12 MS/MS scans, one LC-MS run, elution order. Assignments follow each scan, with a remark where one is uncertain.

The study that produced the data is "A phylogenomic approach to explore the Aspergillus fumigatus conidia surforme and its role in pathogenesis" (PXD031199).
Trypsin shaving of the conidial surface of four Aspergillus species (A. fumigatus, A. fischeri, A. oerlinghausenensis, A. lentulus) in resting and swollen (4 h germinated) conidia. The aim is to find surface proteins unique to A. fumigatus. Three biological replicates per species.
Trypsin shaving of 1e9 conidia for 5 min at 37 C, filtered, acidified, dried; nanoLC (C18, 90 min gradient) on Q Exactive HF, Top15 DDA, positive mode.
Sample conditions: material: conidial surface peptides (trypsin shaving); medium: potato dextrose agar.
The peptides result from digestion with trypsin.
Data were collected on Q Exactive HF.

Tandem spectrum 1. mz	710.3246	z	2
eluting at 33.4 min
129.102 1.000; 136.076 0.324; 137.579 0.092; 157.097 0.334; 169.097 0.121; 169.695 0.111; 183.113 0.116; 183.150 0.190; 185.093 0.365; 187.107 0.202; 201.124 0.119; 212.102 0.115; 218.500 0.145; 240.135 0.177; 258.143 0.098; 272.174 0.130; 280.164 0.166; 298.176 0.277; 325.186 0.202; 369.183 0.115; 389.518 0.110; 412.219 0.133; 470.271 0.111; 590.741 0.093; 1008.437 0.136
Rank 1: SPLNPDADGQKDY (0.65)
Fragment assignments: immonium Y (136.076), a2 (157.097), b2 (185.093), b3-H2O (280.164), b3 (298.176), internal PLN (325.186), b4 (412.219), y9 (1008.437)

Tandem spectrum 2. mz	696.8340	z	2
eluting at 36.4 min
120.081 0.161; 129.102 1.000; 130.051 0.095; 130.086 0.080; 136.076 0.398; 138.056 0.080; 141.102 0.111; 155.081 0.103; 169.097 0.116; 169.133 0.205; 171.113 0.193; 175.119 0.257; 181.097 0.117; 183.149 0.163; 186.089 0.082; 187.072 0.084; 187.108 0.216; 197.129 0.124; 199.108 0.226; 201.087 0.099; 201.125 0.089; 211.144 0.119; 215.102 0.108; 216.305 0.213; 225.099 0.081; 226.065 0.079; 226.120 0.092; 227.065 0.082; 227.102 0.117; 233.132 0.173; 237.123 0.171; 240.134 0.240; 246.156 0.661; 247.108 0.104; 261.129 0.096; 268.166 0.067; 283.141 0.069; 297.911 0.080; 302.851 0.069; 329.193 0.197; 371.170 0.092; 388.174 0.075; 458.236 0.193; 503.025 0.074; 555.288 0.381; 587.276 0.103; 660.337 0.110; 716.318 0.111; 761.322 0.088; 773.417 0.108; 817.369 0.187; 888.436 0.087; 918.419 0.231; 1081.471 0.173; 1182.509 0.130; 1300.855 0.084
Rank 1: LPTYTTEEPDAR (0.99)
Chemical formula: C60H93N15O23; Order not shown by the fragments: L1-P2, P9-D10
Fragment assignments: immonium Y (136.076), y1 (175.119), a2 (183.149), b2 (211.144), y2 (246.156), y4 (458.236), y5 (587.276), y6 (716.318), y7 (817.369), y8 (918.419), y9 (1081.471)

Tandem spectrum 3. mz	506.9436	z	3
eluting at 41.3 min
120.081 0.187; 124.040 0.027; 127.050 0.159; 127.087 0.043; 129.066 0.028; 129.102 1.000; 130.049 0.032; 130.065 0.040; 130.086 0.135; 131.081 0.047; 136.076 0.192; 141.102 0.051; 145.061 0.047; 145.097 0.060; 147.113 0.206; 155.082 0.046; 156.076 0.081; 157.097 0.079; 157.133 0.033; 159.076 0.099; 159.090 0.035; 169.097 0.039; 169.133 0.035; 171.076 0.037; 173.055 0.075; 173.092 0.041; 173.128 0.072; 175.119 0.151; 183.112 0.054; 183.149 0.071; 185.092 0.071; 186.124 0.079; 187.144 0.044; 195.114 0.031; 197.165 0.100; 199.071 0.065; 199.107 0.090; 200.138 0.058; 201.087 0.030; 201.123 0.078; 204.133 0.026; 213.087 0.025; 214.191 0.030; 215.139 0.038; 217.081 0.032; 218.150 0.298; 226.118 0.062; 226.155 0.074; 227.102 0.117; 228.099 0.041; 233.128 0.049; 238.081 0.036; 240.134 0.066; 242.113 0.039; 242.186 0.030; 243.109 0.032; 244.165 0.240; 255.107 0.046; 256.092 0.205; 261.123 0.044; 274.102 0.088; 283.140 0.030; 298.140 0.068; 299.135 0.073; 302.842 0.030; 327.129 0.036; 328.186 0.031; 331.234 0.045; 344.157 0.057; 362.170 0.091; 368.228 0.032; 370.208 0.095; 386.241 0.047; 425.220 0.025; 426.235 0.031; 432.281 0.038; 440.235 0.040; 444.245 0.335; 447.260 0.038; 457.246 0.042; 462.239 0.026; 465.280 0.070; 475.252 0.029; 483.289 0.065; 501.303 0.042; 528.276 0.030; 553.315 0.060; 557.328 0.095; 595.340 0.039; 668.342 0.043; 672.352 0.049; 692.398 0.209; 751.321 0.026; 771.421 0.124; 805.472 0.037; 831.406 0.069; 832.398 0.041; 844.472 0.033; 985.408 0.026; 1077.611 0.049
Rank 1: GDTAPSGKLPYTIAK (0.99)
Chemical formula: C68H111N17O22; Order not shown by the fragments: G1-D2, A4-P5, S6-K8
Fragment assignments: y1-H2O (129.102), y1-NH3 (130.086), immonium Y (136.076), a2 (145.061), y1 (147.113), b2 (173.055), y2-H2O (200.138), y2-NH3 (201.123), y2 (218.150), internal PSG (242.113), b3-H2O (256.092), b3 (274.102), b4-H2O (327.129), y3 (331.234), internal PYT-H2O (344.157), internal PYT (362.170), internal PSGK (370.208), internal SGKL (386.241), y4 (432.281), internal LPYT (475.252), internal PSGKL (483.289), y5 (595.340), y6 (692.398), y7 (805.472), y10 (1077.611)

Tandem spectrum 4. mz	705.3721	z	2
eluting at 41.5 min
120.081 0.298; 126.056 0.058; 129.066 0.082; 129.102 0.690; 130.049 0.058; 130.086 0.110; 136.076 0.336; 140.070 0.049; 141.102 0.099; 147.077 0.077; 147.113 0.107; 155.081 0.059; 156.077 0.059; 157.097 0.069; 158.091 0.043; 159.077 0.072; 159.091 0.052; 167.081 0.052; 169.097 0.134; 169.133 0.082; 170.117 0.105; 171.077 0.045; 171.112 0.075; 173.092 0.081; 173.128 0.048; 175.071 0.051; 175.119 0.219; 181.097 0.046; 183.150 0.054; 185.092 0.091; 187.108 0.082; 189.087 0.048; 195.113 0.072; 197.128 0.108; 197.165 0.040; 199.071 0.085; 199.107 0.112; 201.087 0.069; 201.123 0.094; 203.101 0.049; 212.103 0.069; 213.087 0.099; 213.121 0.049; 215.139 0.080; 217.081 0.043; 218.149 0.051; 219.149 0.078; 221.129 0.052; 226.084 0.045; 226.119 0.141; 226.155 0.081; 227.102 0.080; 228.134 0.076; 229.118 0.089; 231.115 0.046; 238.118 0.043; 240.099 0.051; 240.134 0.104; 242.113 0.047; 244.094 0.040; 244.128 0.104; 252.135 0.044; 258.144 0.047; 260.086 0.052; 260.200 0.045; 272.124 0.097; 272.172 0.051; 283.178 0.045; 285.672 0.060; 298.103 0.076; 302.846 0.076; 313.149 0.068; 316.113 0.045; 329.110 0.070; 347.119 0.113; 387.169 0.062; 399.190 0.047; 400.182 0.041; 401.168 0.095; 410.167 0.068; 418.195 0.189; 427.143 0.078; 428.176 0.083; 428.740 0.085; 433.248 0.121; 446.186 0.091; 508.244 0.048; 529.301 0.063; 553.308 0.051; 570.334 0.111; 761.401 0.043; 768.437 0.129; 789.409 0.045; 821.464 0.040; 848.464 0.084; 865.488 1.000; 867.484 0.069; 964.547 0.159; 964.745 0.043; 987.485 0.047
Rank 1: SSDGVVPPTPAINR (0.99)
Chemical formula: C60H100N18O21; Order not shown by the fragments: D3-G4, P8-T9, P10-N13
Fragment assignments: a2 (147.077), y1-NH3 (158.091), b2 (175.071), y1 (175.119), internal SDG (260.086), internal DGV (272.124), b4-H2O (329.110), b4 (347.119), a5 (418.195), b5-H2O (428.176), y8^2+ (433.248), b5 (446.186), y5-NH3 (553.308), y5 (570.334), y7 (768.437), y8-NH3 (848.464), y8 (865.488), y9 (964.547)

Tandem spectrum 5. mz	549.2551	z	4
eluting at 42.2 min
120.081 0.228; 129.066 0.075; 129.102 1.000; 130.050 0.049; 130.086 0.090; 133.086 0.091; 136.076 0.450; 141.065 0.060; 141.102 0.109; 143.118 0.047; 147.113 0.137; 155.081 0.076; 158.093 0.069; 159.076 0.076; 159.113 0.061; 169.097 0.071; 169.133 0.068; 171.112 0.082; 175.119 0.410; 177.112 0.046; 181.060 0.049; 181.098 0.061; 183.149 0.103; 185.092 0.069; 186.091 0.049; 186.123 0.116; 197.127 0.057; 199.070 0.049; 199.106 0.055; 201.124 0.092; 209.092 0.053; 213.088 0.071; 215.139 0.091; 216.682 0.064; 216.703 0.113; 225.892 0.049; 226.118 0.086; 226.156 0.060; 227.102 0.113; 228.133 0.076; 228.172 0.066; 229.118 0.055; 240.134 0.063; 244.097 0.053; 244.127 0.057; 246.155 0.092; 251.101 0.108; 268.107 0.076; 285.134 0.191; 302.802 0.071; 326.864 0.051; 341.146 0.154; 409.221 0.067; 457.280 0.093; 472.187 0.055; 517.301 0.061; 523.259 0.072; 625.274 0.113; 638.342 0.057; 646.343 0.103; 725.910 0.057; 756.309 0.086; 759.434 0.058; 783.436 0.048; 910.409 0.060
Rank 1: FHPENMITGKEDASNNYAR (0.90)
Chemical formula: C93H140N28O32S; Order not shown by the fragments: F1-H2, P3-N5, I7-E11, D12-N15
Fragment assignments: immonium F (120.081), immonium Y (136.076), y1-NH3 (158.093), y1 (175.119), y2 (246.155), b2 (285.134), internal PEN (341.146), y3 (409.221), internal PENM (472.187), y4 (523.259), b5 (625.274), b6 (756.309), y8 (910.409)

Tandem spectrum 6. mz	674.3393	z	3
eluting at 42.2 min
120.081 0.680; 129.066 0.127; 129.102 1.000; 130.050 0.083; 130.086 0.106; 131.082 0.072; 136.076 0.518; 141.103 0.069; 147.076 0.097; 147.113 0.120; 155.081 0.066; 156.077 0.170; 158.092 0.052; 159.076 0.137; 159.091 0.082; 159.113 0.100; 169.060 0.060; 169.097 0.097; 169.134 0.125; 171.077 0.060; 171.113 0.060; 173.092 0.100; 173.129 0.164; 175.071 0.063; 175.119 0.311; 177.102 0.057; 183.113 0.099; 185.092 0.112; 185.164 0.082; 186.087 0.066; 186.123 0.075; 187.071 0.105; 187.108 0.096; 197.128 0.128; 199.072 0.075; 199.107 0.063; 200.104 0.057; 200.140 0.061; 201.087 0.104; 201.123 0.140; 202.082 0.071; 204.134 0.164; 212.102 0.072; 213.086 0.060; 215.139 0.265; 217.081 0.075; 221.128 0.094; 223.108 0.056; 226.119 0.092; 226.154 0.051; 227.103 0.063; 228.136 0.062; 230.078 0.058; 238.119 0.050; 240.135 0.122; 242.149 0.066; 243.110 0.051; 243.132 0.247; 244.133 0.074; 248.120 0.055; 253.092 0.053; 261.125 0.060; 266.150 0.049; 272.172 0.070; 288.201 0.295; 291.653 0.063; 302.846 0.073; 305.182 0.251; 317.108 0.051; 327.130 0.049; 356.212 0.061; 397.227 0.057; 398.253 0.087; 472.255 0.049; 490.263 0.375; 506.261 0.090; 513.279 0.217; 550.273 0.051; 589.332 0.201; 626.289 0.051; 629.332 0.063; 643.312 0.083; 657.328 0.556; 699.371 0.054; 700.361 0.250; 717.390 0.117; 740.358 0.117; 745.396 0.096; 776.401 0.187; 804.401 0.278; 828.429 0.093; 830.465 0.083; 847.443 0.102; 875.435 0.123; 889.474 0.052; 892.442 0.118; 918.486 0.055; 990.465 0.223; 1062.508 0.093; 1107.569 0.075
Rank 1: RAAVDSGFADNSLQVGQTGK (0.99)
Chemical formula: C84H137N27O31; Order not shown by the fragments: R1-V4, S6-G7, N11-L13, G16-Q17
Fragment assignments: immonium F (120.081), y1-H2O (129.102), y1-NH3 (130.086), y1 (147.113), y2-H2O (186.123), y2-NH3 (187.108), y2 (204.134), internal AAV (242.149), b6-H2O^2+ (291.653), y3 (305.182), internal DNS (317.108), b4 (398.253), y5-H2O (472.255), y5 (490.263), b5 (513.279), y6 (589.332), b7 (657.328), y7-NH3 (700.361), y7 (717.390), a8 (776.401), b8 (804.401), a9 (847.443), b9 (875.435), b10 (990.465)

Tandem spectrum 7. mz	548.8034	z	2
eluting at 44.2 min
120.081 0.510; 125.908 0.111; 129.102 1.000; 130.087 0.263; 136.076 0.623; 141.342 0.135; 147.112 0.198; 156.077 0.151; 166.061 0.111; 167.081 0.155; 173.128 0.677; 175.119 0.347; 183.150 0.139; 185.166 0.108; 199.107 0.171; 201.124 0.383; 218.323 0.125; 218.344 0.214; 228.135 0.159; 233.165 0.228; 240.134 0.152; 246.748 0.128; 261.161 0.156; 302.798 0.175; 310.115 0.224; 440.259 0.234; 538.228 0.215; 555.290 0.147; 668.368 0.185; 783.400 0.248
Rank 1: ISLDIDGHVK (0.99)
Chemical formula: C48H81N13O16; Order not shown by the fragments: I1-S2, G7-V9
Fragment assignments: y1-H2O (129.102), y1-NH3 (130.087), y1 (147.112), a2 (173.128), b2 (201.124), internal DGH (310.115), y4 (440.259), y5 (555.290), y6 (668.368), y7 (783.400)

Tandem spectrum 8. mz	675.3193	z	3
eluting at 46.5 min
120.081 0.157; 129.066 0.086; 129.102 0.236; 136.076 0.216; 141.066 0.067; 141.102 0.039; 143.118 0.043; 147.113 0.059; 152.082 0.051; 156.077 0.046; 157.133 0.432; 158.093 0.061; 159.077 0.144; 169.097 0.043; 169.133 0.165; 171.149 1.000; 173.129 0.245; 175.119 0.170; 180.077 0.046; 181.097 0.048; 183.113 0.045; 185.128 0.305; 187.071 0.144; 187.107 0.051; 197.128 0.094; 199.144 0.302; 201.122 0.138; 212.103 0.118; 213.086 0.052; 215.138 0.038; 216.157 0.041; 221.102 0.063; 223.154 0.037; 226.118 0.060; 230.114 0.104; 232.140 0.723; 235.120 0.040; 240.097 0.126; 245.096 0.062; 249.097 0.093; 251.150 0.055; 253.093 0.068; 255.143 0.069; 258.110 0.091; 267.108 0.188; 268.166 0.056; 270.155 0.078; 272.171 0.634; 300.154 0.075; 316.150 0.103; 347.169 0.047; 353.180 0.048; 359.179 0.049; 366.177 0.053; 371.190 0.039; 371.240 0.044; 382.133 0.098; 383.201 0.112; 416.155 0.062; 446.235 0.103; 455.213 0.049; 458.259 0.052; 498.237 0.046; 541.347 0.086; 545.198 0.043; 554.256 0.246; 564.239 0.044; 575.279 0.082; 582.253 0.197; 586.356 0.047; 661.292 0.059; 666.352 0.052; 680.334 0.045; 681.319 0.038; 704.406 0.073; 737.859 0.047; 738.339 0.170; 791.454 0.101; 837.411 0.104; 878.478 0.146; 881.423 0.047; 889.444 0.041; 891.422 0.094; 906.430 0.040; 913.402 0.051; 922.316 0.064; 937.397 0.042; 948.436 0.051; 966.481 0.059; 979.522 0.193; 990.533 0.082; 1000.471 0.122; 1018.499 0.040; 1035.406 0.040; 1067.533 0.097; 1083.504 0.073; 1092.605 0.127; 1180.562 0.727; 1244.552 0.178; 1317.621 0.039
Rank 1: VVSIDEHPM[Oxidation]YVYEVDGR (0.99)
Chemical formula: C89H134N22O30S; Order not shown by the fragments: S3-H7, P8-M9
Fragment assignments: immonium Y (136.076), y1-NH3 (158.093), a2 (171.149), y1 (175.119), b2 (199.144), y2 (232.140), b3-H2O (268.166), internal SID (316.150), y3 (347.169), internal DEH (382.133), y4 (446.235), y5 (575.279), y6 (738.339), y7 (837.411), y15^2+ (913.402), y8 (1000.471), y9-CH4SO (1083.504), y10-CH4SO (1180.562), y10 (1244.552), y11-CH4SO (1317.621)

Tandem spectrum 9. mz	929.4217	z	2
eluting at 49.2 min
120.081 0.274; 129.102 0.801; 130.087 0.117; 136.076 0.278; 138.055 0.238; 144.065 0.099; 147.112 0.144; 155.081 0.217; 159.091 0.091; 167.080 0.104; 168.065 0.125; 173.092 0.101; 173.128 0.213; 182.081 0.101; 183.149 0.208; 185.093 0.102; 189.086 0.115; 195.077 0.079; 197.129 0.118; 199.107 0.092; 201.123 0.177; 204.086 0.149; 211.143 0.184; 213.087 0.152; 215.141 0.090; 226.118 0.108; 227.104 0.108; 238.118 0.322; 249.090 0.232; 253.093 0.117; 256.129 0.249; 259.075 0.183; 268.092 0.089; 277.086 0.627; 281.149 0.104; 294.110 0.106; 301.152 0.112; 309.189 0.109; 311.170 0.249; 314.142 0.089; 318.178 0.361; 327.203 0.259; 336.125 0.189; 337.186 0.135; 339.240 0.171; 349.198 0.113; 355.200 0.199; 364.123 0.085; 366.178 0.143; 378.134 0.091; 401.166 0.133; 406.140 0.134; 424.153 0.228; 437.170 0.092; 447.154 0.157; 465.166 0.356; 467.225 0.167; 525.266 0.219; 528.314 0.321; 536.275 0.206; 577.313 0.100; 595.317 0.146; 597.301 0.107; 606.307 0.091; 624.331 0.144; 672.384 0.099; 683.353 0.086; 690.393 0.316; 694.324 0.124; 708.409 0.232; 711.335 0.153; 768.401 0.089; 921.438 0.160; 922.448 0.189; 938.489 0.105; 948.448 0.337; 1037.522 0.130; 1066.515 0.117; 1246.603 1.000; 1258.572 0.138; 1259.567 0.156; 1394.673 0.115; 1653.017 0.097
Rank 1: STM[Oxidation]EFPLDRDNPGTVY (0.99)
Chemical formula: C80H120N20O29S; Order not shown by the fragments: S1-T2, P6-D8, R9-N11, P12-T14
Fragment assignments: immonium F (120.081), immonium Y (136.076), y1 (182.081), b2 (189.086), y2 (281.149), b3 (336.125), b4-CH4SO (401.166), a4 (437.170), b4-H2O (447.154), b4 (465.166), y5 (536.275), y8 (921.438), y11 (1246.603), b11-CH4SO (1258.572), b11-CH4SO 13C (1259.567)

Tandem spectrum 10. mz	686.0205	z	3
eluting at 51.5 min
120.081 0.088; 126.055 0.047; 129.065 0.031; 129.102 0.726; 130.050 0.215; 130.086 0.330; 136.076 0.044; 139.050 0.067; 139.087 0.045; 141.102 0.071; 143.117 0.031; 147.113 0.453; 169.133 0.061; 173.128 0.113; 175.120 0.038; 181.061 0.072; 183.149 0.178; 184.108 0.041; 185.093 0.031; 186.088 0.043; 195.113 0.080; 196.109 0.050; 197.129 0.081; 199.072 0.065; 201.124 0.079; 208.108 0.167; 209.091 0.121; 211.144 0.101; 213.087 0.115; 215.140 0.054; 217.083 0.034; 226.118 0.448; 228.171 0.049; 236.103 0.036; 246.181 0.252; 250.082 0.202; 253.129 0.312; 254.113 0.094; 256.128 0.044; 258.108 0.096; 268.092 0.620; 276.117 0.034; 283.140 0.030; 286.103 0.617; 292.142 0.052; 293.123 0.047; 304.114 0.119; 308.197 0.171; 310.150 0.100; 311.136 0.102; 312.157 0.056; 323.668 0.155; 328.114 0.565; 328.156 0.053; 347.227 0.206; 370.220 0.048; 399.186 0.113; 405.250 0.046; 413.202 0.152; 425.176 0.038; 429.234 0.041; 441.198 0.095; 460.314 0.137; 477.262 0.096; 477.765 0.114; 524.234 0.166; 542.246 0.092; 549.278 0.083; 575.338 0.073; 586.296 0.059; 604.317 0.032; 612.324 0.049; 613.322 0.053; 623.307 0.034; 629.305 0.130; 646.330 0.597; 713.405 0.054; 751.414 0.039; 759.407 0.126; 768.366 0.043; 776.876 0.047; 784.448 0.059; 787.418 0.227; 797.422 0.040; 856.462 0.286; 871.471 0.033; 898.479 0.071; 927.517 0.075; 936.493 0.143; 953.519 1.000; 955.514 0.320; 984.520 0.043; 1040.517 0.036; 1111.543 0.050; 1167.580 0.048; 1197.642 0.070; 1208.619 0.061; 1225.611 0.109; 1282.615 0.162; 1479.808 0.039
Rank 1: PVYQTGLGPTSGFDFRSVK (0.65)
Fragment assignments: immonium F (120.081), y1-H2O (129.102), y1-NH3 (130.086), immonium Y (136.076), y1 (147.113), a2 (169.133), b2 (197.129), y2-H2O (228.171), y2 (246.181), b6-NH3 (629.305), b6 (646.330), y6 (751.414), b7 (759.407), y7 (898.479), y8 (955.514)

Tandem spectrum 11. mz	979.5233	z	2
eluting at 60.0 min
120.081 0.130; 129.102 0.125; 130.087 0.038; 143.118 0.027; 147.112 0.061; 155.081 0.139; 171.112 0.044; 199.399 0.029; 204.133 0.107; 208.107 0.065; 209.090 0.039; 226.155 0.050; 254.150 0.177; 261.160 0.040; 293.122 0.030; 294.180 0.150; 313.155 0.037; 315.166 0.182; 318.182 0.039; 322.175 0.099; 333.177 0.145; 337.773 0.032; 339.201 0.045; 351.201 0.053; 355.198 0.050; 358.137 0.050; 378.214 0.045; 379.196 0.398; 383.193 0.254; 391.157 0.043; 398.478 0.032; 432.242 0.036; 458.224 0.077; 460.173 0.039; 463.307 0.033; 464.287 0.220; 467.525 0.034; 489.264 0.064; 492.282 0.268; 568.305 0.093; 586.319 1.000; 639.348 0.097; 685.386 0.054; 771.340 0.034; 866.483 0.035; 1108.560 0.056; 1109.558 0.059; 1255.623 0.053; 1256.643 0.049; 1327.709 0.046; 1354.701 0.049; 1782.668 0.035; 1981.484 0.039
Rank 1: QPLGLFINNEFVPGVEGK (0.90)
Chemical formula: C91H140N22O26; Order not shown by the fragments: Q1-L3, G4-F11
Fragment assignments: immonium F (120.081), y1-H2O (129.102), y1-NH3 (130.087), internal LG-CO (143.118), y1 (147.112), internal PG (155.081), internal LG (171.112), y2 (204.133), b2-H2O (208.107), b2-NH3 (209.090), internal VPG (254.150), internal LF (261.160), y3-H2O (315.166), internal GLF (318.182), b3-NH3 (322.175), y3 (333.177), b3 (339.201), internal NNE (358.137), b4-H2O (378.214), b4-NH3 (379.196), internal PGVE (383.193), internal NEF (391.157), y4 (432.242), y5 (489.264), b5-NH3 (492.282), y6-H2O (568.305), y6 (586.319), b6-NH3 (639.348), y7 (685.386), b8-NH3 (866.483), b10-NH3 (1109.558), b12-H2O (1354.701)

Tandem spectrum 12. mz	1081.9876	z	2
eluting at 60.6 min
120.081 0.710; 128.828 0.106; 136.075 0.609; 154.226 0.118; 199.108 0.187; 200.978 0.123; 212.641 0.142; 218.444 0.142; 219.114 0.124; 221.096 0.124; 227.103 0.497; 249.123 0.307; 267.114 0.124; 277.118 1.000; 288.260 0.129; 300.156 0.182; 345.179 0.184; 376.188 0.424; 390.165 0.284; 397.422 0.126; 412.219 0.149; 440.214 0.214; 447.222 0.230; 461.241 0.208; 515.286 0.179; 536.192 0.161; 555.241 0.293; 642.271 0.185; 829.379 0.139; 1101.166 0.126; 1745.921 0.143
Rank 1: FEVALPEYPEGGVDSSTYMA with an M+1 precursor (0.60)
Fragment assignments: immonium F (120.081), immonium Y (136.075), internal PE-CO (199.108), y2 (221.096), internal PE (227.103), a2 (249.123), b2 (277.118), internal EVA (300.156), b3 (376.188), internal PEY (390.165), internal PEGGV (440.214), b4 (447.222), internal PEGGVD (555.241)